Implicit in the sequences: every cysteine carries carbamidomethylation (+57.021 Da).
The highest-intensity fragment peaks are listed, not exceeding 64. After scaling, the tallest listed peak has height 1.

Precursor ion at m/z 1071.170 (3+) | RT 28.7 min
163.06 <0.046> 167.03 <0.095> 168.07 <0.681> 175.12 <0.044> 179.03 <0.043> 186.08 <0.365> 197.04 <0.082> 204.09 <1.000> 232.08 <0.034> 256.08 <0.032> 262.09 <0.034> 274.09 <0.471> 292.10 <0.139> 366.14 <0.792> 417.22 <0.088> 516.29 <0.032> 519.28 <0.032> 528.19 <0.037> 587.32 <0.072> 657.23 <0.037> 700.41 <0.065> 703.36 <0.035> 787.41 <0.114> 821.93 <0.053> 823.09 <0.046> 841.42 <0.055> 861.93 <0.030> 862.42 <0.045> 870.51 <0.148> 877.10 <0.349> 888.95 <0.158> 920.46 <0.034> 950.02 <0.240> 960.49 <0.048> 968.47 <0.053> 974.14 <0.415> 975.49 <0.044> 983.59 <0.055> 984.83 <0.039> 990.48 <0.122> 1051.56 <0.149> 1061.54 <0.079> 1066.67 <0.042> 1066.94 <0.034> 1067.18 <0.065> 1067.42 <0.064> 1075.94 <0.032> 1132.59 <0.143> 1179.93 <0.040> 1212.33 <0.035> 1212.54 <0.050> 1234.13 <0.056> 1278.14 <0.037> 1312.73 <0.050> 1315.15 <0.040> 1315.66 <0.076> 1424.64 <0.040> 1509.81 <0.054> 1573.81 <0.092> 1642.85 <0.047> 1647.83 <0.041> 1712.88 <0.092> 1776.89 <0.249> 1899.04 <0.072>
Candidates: no peptide assigned
Neutral mass: 3210.488 Da

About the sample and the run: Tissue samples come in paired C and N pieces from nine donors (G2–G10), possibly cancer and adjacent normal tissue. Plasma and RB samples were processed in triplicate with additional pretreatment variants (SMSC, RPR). The digestion used trypsin. Fragmentation mode: HCD.